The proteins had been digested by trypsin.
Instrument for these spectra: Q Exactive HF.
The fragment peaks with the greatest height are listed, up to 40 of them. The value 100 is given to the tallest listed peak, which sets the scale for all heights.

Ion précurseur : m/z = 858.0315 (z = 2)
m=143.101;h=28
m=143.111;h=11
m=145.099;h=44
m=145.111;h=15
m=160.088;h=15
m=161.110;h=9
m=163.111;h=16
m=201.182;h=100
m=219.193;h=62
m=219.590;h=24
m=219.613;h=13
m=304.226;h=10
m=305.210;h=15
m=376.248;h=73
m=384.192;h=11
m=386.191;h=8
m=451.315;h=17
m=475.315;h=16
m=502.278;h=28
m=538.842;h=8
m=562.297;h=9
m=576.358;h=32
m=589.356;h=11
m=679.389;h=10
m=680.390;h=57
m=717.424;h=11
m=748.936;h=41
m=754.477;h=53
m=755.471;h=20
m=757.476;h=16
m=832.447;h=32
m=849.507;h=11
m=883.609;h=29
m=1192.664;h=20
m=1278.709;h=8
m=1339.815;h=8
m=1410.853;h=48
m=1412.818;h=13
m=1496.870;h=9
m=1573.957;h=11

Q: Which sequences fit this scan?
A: (itraq8)-AVNQDK(itraq8)K(itraq8)
Confidence: high, 98%

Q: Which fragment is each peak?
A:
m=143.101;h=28 ?
m=143.111;h=11 ?
m=145.099;h=44 ?
m=145.111;h=15 ?
m=160.088;h=15 ?
m=161.110;h=9 ?
m=163.111;h=16 ?
m=201.182;h=100 ?
m=219.193;h=62 ?
m=219.590;h=24 ?
m=219.613;h=13 ?
m=304.226;h=10 ?
m=305.210;h=15 whole tag
m=376.248;h=73 b1+
m=384.192;h=11 ?
m=386.191;h=8 ?
m=451.315;h=17 y1+
m=475.315;h=16 b2+
m=502.278;h=28 ?
m=538.842;h=8 ?
m=562.297;h=9 ?
m=576.358;h=32 ?
m=589.356;h=11 b3+
m=679.389;h=10 ?
m=680.390;h=57 ?
m=717.424;h=11 b4+
m=748.936;h=41 ?
m=754.477;h=53 ?
m=755.471;h=20 ?
m=757.476;h=16 ?
m=832.447;h=32 b5+
m=849.507;h=11 precursor-NH3++
m=883.609;h=29 y2+
m=1192.664;h=20 ?
m=1278.709;h=8 ?
m=1339.815;h=8 y6+
m=1410.853;h=48 ?
m=1412.818;h=13 ?
m=1496.870;h=9 ?
m=1573.957;h=11 ?

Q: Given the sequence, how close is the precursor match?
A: The deviation from the calculated m/z of 858.0325 is -1.2 ppm.

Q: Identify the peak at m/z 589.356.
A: Ion b3+ is the peak at m/z 589.356: the first 3 residues (AVN), charge 1+.

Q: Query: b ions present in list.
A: b1, b2, b3, b4 and b5.

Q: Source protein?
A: Calcium-transporting ATPase (U5HSJ7), residues 199 to 205 (not unique: other genes encoding it, 2).